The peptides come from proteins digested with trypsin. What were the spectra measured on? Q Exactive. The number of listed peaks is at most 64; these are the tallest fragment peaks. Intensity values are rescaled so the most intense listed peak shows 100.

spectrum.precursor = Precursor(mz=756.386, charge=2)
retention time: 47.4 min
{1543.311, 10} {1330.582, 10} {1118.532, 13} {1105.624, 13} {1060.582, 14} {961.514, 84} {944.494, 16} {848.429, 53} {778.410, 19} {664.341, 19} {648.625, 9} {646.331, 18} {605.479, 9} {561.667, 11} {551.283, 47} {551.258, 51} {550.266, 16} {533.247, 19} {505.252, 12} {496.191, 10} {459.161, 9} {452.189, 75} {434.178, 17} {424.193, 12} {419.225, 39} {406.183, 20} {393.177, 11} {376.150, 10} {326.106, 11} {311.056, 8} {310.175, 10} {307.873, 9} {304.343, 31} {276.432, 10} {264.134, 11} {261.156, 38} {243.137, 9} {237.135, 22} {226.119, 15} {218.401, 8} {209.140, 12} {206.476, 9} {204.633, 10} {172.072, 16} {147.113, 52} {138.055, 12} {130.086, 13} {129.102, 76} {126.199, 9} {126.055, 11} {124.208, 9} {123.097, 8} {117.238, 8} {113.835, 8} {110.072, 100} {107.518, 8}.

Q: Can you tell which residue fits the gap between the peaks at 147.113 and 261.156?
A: The two peaks differ by 114.043; this matches asparagine (N), residue mass 114.043.

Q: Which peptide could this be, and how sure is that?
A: EGQHVIGLQMGTNK - near certain

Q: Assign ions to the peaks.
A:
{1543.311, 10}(unassigned) {1330.582, 10}(unassigned) {1118.532, 13}(unassigned) {1105.624, 13}(unassigned) {1060.582, 14}(y10) {961.514, 84}(y9) {944.494, 16}(b9-H2O) {848.429, 53}(y8) {778.410, 19}(unassigned) {664.341, 19}(b6) {648.625, 9}(unassigned) {646.331, 18}(b6-H2O) {605.479, 9}(unassigned) {561.667, 11}(unassigned) {551.283, 47}(unassigned) {551.258, 51}(b5) {550.266, 16}(y5) {533.247, 19}(b5-H2O) {505.252, 12}(unassigned) {496.191, 10}(unassigned) {459.161, 9}(unassigned) {452.189, 75}(b4) {434.178, 17}(b4-H2O) {424.193, 12}(a4) {419.225, 39}(y4) {406.183, 20}(unassigned) {393.177, 11}(unassigned) {376.150, 10}(unassigned) {326.106, 11}(unassigned) {311.056, 8}(unassigned) {310.175, 10}(unassigned) {307.873, 9}(unassigned) {304.343, 31}(unassigned) {276.432, 10}(unassigned) {264.134, 11}(unassigned) {261.156, 38}(y2) {243.137, 9}(unassigned) {237.135, 22}(internal HV) {226.119, 15}(unassigned) {218.401, 8}(unassigned) {209.140, 12}(internal HV-CO) {206.476, 9}(unassigned) {204.633, 10}(unassigned) {172.072, 16}(unassigned) {147.113, 52}(y1) {138.055, 12}(unassigned) {130.086, 13}(y1-NH3) {129.102, 76}(y1-H2O) {126.199, 9}(unassigned) {126.055, 11}(unassigned) {124.208, 9}(unassigned) {123.097, 8}(unassigned) {117.238, 8}(unassigned) {113.835, 8}(unassigned) {110.072, 100}(immonium H) {107.518, 8}(unassigned).

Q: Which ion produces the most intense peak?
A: The identity of the m/z 110.072 peak is immonium H: the immonium ion of histidine.